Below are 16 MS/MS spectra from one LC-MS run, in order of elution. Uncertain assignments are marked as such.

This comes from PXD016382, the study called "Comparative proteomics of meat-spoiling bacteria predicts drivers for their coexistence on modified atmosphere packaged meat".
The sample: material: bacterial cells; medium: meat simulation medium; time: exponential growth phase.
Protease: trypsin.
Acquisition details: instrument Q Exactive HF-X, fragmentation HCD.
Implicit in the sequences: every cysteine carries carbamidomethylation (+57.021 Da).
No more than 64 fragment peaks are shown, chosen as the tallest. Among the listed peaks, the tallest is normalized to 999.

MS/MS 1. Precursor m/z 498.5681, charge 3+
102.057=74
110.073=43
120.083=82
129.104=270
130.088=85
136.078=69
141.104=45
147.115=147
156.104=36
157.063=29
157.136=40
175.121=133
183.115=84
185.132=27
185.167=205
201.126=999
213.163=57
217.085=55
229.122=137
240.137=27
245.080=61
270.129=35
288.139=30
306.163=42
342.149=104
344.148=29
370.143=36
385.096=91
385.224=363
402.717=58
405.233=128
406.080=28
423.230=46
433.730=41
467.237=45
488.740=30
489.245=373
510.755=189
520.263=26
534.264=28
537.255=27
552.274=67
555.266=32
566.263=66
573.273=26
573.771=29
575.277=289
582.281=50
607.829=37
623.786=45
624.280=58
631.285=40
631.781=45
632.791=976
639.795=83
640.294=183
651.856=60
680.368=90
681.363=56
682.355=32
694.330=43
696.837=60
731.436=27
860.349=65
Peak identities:
175.121  y1 +R
306.163  y2 +M
405.233  y3 +V
520.263  y4 +D
402.717  y6 2+ +RQ
467.237  y7 2+ +E
510.755  y8 2+ +S
575.277  y9 2+ +E
632.791  y10 2+ +D
229.122  b2 +DL
344.148  b3 +D
623.786  y10-H2O 2+
624.280  y10-NH3 2+
201.126  a2
217.085  int(ES)
245.080  int(DE)
102.057  Imm-E
First choice: DLDESERQDVMR isolated at M+1
Certainty: 99%
Formula: C58H97N19O25S; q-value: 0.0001; Precursor neutral mass: 1492.682 Da (M+1 peak)

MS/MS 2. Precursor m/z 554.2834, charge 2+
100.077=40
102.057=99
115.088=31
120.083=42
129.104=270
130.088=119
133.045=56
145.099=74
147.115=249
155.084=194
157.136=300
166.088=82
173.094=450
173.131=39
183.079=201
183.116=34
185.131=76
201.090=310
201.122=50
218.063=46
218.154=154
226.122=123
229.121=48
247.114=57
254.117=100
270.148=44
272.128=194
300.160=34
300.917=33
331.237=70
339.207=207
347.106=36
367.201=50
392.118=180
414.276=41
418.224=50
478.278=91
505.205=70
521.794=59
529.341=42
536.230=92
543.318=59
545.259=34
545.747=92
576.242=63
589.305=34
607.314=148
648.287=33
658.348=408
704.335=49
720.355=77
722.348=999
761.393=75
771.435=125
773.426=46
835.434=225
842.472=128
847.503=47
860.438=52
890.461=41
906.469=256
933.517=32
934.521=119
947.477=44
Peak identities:
147.115  y1 +K
218.154  y2 +A
331.237  y3 +I
478.278  y4 +M[Oxidation]
607.314  y5 +E
722.348  y6 +D
835.434  y7 +I
418.224  y7 2+
906.469  y8 +A
201.090  b2 +EA
272.128  b3 +A
129.104  y1-H2O
130.088  y1-NH3
201.122  y2-NH3
414.276  y4-CH4SO
543.318  y5-CH4SO
589.305  y5-H2O
658.348  y6-CH4SO
704.335  y6-H2O
771.435  y7-CH4SO
842.472  y8-CH4SO
183.079  b2-H2O
254.117  b3-H2O
367.201  b4-H2O
102.057  a1
173.094  a2
157.136  int(AI-CO)
185.131  int(AI)
229.121  int(ID)
300.160  int(AID)
392.118  int(DEM[Oxidation])
505.205  int(IDEM[Oxidation])
First choice: EAAIDEM[Oxidation]IAK isolated at M+1
Certainty: 99%
Formula: C46H79N11O18S; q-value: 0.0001; Precursor neutral mass: 1106.552 Da (M+1 peak)

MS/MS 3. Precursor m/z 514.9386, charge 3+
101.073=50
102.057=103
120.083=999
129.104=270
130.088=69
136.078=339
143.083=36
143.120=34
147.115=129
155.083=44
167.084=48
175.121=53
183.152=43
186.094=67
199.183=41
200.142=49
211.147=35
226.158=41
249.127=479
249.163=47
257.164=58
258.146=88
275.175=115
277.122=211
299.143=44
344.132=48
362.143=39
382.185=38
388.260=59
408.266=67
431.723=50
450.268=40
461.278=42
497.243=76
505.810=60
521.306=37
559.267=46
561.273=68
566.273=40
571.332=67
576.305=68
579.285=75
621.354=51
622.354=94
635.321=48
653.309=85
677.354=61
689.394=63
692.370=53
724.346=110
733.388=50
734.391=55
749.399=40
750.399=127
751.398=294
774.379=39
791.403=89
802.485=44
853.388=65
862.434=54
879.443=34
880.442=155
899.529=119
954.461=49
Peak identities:
147.115  y1 +K
461.278  y4 +EGK
576.305  y5 +D
677.354  y6 +T
791.403  y7 +N
954.461  y8 +Y
559.267  y9 2+ +Y
129.104  y1-H2O
130.088  y1-NH3
774.379  y7-NH3
408.266  b4-H2O
571.332  b5-H2O
734.391  b6-H2O
101.073  a1
102.057  Imm-E
136.078  Imm-Y
First choice: QAILYYNTDEGKK
Certainty: 99%
Formula: C69H107N17O23; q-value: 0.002; Precursor neutral mass: 1541.794 Da

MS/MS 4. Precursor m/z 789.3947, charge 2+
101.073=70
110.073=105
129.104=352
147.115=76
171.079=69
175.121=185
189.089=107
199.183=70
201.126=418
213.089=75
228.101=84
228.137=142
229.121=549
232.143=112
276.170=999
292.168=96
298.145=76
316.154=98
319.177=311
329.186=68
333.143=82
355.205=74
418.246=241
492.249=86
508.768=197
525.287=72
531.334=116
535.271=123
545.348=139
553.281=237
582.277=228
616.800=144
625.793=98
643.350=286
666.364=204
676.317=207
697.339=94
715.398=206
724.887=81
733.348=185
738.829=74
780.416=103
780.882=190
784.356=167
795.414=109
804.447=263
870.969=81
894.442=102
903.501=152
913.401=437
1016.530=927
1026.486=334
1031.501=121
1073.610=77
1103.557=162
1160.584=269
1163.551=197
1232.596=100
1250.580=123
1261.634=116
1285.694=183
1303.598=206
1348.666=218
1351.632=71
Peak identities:
175.121  y1 +R
894.442  y7
1031.501  y8 +H
697.339  y11 2+ +AYQ
780.882  p-NH3 2+
101.073  Imm-Q
110.073  Imm-H
First choice: LAAYQHAIDEQYR
Certainty: 65%
Precursor neutral mass: 1576.775 Da

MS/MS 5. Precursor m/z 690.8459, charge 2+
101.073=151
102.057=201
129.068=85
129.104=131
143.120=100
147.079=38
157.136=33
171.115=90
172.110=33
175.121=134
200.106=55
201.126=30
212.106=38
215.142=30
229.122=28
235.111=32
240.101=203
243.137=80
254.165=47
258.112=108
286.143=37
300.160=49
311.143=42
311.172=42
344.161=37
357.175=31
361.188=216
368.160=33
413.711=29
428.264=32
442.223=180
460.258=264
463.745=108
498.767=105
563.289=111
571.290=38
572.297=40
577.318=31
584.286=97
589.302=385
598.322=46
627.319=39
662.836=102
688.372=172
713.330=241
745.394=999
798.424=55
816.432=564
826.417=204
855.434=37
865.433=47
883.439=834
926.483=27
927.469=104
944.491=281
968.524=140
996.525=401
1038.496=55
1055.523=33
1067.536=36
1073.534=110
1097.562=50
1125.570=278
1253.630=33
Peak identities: none made
First choice: unidentified
Precursor neutral mass: 1379.677 Da

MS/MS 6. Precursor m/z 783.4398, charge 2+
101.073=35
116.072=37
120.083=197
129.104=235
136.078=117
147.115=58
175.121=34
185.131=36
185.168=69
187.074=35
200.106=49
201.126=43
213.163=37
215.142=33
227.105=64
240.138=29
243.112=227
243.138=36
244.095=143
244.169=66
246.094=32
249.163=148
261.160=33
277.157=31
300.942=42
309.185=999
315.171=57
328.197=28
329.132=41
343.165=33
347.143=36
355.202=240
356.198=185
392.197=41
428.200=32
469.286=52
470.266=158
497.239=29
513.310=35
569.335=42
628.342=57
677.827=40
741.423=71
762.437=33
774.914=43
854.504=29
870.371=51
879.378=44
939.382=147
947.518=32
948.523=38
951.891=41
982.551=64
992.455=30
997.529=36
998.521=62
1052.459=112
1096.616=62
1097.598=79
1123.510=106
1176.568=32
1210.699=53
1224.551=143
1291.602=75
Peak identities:
116.072  y1 +P
244.169  y2 +K
470.266  y4 +PE
569.335  y5 +V
1097.598  y10
243.112  b2 +[Carbamyl]-AQ
356.198  b3 +I
469.286  b4 +I
1096.616  b10
355.202  y3-H2O
328.197  a3
101.073  Imm-Q
First choice: [Carbamyl]-AQIIDGKVEVPEKP
Certainty: 90%
Formula: C69H116N18O23; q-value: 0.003; Precursor neutral mass: 1564.865 Da

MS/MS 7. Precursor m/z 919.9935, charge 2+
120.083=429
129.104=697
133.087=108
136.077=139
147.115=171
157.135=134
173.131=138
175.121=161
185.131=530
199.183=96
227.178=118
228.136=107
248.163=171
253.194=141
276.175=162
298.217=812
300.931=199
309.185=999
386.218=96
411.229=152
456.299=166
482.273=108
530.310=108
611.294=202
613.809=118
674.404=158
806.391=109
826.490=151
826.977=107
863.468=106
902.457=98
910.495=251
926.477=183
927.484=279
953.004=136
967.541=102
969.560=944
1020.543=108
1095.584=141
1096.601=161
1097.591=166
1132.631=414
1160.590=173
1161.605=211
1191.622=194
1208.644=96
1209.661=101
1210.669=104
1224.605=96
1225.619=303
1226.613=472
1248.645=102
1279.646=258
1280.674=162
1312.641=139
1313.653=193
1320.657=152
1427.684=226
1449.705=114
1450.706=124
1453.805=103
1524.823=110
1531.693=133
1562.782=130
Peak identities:
175.121  y1 +R
530.310  y4 +NLQ
969.560  y9
1132.631  y10 +Y
1279.646  y11 +M[Oxidation]
129.104  a2
910.495  p-H2O 2+
136.077  Imm-Y
First choice: VGTSTLM[Oxidation]YPTGAINLQR isolated at M+1
Certainty: 75%
Precursor neutral mass: 1837.972 Da (M+1 peak)

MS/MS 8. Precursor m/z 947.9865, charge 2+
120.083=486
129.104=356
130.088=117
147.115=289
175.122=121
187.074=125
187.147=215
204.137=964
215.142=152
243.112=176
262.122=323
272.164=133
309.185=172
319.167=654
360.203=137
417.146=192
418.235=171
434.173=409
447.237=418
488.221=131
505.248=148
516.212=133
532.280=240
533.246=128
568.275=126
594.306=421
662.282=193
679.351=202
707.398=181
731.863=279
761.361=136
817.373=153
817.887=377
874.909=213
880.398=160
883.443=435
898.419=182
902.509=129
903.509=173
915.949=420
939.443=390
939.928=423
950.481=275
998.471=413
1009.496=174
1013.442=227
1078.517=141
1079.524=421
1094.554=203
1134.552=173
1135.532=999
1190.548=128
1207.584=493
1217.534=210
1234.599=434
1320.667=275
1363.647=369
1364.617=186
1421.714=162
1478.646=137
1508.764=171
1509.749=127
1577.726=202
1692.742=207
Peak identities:
175.122  y1 +R
360.203  y3 +AN
447.237  y4 +S
594.306  y5 +F
707.398  y6 +I
950.481  y8 +NE
1079.524  y9 +E
1207.584  y10 +Q
1320.667  y11 +L
1421.714  y12 +T
1508.764  y13 +S
272.164  b3 +TGI
1190.548  y10-NH3
120.083  Imm-F
First choice: TGINSTLQENEIFSANR isolated at M+1
Certainty: 98%
Formula: C79H128N24O30; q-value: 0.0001; Precursor neutral mass: 1893.958 Da (M+1 peak)

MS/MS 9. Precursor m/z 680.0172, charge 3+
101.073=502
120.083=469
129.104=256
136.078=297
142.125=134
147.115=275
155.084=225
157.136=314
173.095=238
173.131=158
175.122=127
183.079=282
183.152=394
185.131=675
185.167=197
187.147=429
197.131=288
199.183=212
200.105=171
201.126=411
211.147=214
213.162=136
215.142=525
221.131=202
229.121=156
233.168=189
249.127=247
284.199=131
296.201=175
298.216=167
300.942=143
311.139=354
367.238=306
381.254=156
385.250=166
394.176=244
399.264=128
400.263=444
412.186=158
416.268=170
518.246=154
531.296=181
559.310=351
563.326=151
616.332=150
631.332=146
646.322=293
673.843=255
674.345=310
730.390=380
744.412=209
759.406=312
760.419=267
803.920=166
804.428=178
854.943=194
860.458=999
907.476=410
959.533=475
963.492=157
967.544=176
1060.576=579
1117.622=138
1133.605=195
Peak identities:
147.115  y1 +K
400.263  y4 +PGV
563.326  y5 +Y
967.544  y8 +FEK
616.332  y10 2+ +TY
673.843  y11 2+ +D
730.390  y12 2+ +I
803.920  y13 2+ +F
129.104  y1-H2O
183.079  b2-H2O
311.139  b3-H2O
412.186  b4-H2O
173.095  a2
101.073  Imm-Q
120.083  Imm-F
136.078  Imm-Y
674.345  y11 2+ isotope
804.428  y13 2+ isotope
First choice: EAQTFIDTYFEKYPGVK isolated at M+2
Certainty: 99%
Formula: C96H138N20O29; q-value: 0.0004; Precursor neutral mass: 2037.030 Da (M+2 peak)

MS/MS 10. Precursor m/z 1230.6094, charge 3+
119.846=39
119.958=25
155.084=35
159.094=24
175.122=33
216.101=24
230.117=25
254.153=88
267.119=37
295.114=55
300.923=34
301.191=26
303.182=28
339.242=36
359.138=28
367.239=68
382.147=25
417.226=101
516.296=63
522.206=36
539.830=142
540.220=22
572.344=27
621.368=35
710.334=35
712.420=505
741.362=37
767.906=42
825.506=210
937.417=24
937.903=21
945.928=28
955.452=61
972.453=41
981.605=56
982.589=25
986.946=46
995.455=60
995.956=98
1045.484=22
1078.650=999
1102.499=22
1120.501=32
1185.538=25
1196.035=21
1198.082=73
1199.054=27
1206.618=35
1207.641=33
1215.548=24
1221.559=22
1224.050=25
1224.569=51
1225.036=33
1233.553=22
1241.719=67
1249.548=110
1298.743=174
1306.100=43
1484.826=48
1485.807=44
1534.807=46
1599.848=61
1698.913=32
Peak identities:
175.122  y1 +R
303.182  y2 +Q
417.226  y3 +N
516.296  y4 +V
712.420  y6 +PV
825.506  y7 +L
981.605  y9 +GV
1078.650  y10 +P
539.830  y10 2+
1241.719  y11 +Y
621.368  y11 2+
1298.743  y12 +G
1484.826  y13 +W
1599.848  y14 +D
1698.913  y15 +V
295.114  b2 +M[Oxidation]F
382.147  b3 +S
540.220  b5 +SA
1120.501  b11
1249.548  b12 +E
945.928  b18 2+
995.455  b19 2+ +V
1102.499  b21 2+ +VD
1224.050  b23 2+ +WG
522.206  b5-H2O
937.417  b18-NH3 2+
986.946  b19-NH3 2+
1215.548  b23-NH3 2+
267.119  a2
1221.559  a12
155.084  int(PG)
216.101  int(NT)
254.153  int(PGV)
359.138  int(DWG)
367.239  int(PGVL)
159.094  Imm-W
995.956  b19 2+ isotope
First choice: M[Oxidation]FSSAPAHFGAEPNTNTNVVDWGYPGVLPVVNQR isolated at M+2
Certainty: 40%
Also possible: M[Oxidation]FSSAPAHFGAEPNTN[Deamidated]TNVVDWGYPGVLPVVNQR isolated at M+1, probability 25%; M[Oxidation]FSSAPAHFGAEPN[Deamidated]TNTNVVDWGYPGVLPVVNQR isolated at M+1, probability 20%; M[Oxidation]FSSAPAHFGAEPNTNTN[Deamidated]VVDWGYPGVLPVVNQR isolated at M+1, probability 15%
Precursor neutral mass: 3688.806 Da (M+2 peak)

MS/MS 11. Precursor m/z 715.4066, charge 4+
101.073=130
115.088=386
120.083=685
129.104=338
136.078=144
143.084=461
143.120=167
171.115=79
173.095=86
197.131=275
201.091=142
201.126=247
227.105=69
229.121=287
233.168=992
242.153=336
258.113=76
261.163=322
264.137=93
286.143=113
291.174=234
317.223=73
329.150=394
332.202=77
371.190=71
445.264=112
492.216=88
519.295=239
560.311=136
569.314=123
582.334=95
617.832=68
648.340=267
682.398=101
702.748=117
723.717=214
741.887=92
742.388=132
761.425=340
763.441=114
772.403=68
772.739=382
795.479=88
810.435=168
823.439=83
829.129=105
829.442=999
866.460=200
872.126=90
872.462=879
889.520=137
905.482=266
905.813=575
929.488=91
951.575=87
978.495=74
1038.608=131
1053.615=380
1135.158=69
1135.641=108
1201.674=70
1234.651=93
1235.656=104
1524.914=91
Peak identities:
317.223  y3 +LGK
569.314  y5 +HD
682.398  y6 +L
795.479  y7 +I
951.575  y9 +GV
1038.608  y10 +S
1201.674  y11 +Y
1053.615  y19 2+
702.748  y19 3+
1135.158  y20 2+ +Y
261.163  b2 +FI
332.202  b3 +A
129.104  y1-H2O
233.168  a2
286.143  int(DLG)
329.150  int(AEQ)
492.216  int(AEQY)
582.334  int(PEINK)
101.073  Imm-Q
120.083  Imm-F
136.078  Imm-Y
First choice: FIAEQYPEINKPLLYSGVILHDLGK isolated at M+1
Certainty: 90%
Formula: C135H209N31O37; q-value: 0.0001; Precursor neutral mass: 2857.597 Da (M+1 peak)

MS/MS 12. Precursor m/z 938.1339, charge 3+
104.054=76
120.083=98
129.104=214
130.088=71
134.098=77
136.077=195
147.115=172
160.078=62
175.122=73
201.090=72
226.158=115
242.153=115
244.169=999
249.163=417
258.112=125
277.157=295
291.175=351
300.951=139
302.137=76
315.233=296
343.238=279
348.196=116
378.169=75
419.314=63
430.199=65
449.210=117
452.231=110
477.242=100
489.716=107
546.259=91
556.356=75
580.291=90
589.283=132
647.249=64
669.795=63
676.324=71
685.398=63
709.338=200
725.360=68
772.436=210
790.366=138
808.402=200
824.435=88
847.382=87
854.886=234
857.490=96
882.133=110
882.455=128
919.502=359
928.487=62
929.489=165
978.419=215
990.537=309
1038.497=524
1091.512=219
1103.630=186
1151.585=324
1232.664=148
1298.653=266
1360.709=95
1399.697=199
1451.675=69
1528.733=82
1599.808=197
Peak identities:
147.115  y1 +K
244.169  y2 +P
343.238  y3 +V
556.356  y5 +NV
685.398  y6 +E
772.436  y7 +S
919.502  y8 +F
990.537  y9 +A
1103.630  y10 +L
1232.664  y11 +E
589.283  b5
676.324  b6 +S
790.366  b7 +N
847.382  b8 +G
978.419  b9 +M
489.716  b9 2+
1091.512  b10 +I
546.259  b10 2+
669.795  b12 2+ +CS
1451.675  b13 +L
854.886  b15 2+ +QE
129.104  y1-H2O
130.088  y1-NH3
226.158  y2-H2O
430.199  int(EVSN)
104.054  Imm-M
120.083  Imm-F
First choice: M[Oxidation]RGEVSNGMICSLQELAFSENVVPK isolated at M+1
Certainty: 99%
Formula: C118H195N33O40S3; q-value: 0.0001; Precursor neutral mass: 2811.380 Da (M+1 peak)

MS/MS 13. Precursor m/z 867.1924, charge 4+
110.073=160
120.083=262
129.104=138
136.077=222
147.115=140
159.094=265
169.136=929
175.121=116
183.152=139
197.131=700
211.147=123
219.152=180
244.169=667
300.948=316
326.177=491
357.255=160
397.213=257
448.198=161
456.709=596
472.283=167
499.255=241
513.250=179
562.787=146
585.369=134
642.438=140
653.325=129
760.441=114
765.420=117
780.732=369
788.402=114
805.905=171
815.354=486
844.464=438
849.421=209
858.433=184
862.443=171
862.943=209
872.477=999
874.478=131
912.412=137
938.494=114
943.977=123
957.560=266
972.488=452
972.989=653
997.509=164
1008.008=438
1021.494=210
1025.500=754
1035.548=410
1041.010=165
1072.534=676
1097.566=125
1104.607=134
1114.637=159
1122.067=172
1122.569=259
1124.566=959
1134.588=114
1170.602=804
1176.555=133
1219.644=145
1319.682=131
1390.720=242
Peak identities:
175.121  y1 +R
872.477  y7
1035.548  y8 +Y
1319.682  y10 +FH
805.905  y12 2+ +YQ
862.443  y13 2+ +L
943.977  y14 2+ +Y
972.488  y15 2+ +G
1008.008  y16 2+ +A
1072.534  y17 2+ +E
1122.067  y18 2+ +V
1170.602  y19 2+ +P
780.732  y19 3+
815.354  b6
912.412  b7 +P
456.709  b7 2+
1025.500  b8 +I
513.250  b8 2+
1124.566  b9 +V
562.787  b9 2+
1021.494  b25 3+
448.198  b7-NH3 2+
997.509  a8
169.136  int(VP-CO)
183.152  int(PI-CO)
197.131  int(VP)
211.147  int(PI)
326.177  int(PVE)
397.213  int(PVEA)
110.073  Imm-H
120.083  Imm-F
136.077  Imm-Y
159.094  Imm-W
862.943  y13 2+ isotope
972.989  y15 2+ isotope
1122.569  y18 2+ isotope
First choice: WFTHNEPIVPVEAGYLYQFHYPMEINLR isolated at M+2
Certainty: 99%
Formula: C165H231N39O42S; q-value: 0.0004; Precursor neutral mass: 3464.740 Da (M+2 peak)

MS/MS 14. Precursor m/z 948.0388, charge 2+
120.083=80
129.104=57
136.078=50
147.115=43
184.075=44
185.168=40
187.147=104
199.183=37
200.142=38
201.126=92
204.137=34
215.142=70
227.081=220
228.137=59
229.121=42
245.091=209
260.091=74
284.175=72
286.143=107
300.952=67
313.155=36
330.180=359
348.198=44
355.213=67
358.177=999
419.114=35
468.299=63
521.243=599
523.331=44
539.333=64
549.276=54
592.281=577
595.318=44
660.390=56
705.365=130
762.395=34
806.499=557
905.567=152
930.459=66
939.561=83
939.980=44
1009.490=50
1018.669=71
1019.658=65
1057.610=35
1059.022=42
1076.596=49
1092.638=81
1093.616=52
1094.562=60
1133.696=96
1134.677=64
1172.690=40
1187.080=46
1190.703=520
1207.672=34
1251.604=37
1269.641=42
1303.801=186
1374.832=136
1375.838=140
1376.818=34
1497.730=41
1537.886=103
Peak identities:
147.115  y1 +K
284.175  y2 +H
355.213  y3 +A
468.299  y4 +L
539.333  y5 +A
806.499  y8 +PGL
905.567  y9 +V
1190.703  y12 +GDI
1303.801  y13 +I
1374.832  y14 +A
1537.886  y15 +Y
245.091  b2 +[Carbamyl]-SN
358.177  b3 +I
521.243  b4 +Y
592.281  b5 +A
705.365  b6 +I
762.395  b7 +G
129.104  y1-H2O
1172.690  y12-H2O
227.081  b2-H2O
330.180  a3
200.142  int(NI-CO)
201.126  int(DI-CO)
228.137  int(NI)
229.121  int(DI)
286.143  int(IGD)
348.198  int(IYA)
523.331  int(PGLALA)
136.078  Imm-Y
1375.838  y14 isotope
First choice: [Carbamyl]-SNIYAIGDIVPGLALAHK
Certainty: 90%
Formula: C86H139N23O25; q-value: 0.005; Precursor neutral mass: 1894.063 Da

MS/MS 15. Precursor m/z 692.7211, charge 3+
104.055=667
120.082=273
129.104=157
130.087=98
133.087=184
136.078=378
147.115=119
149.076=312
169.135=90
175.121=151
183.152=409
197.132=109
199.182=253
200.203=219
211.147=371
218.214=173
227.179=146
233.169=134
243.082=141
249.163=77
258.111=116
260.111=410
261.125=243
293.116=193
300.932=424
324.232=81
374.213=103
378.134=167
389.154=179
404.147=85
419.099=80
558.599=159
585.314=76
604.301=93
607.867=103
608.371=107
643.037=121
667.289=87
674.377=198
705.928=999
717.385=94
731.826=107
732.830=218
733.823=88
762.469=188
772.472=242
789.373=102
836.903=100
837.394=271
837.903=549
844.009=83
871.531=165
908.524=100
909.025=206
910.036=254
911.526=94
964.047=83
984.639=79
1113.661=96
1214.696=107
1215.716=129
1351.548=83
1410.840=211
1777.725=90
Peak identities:
175.121  y1 +R
772.472  y6
871.531  y7 +V
984.639  y8 +L
1113.661  y9 +E
1214.696  y10 +T
607.867  y10 2+
1410.840  y12 +PV
705.928  y12 2+
762.469  y13 2+ +L
844.009  y14 2+ +Y
908.524  y15 2+ +E
260.111  b2 +MQ
389.154  b3 +E
964.047  y16-NH3 2+
243.082  b2-NH3
374.213  int(YLP)
104.055  Imm-M
136.078  Imm-Y
608.371  y10 2+ isotope
909.025  y15 2+ isotope
First choice: MQEYLPVTELVQEVLKR isolated at M+1
Certainty: 99%
Formula: C93H155N23O28S; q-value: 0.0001; Precursor neutral mass: 2075.141 Da (M+1 peak)

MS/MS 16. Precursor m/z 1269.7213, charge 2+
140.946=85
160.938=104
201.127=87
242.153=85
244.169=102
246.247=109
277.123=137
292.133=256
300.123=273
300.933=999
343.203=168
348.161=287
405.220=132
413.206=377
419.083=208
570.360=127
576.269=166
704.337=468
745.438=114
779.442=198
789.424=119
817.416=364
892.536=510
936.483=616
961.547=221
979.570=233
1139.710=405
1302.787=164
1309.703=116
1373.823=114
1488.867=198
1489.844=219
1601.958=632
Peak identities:
936.483  y8
779.442  b8
892.536  b9 +I
979.570  b10 +S
1302.787  b13 +PLL
1373.823  b14 +A
1488.867  b15 +D
1601.958  b16 +I
343.203  y3-H2O
961.547  b10-H2O
242.153  int(GAI)
300.123  int(PSD)
405.220  int(LYQ)
413.206  int(DIPS)
576.269  int(PSDLY)
704.337  int(PSDLYQ)
First choice: LIVTSHGAISPLLADIPSDLYQLT isolated at M+1
Certainty: 90%
Formula: C116H189N27O36; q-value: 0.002; Precursor neutral mass: 2537.428 Da (M+1 peak)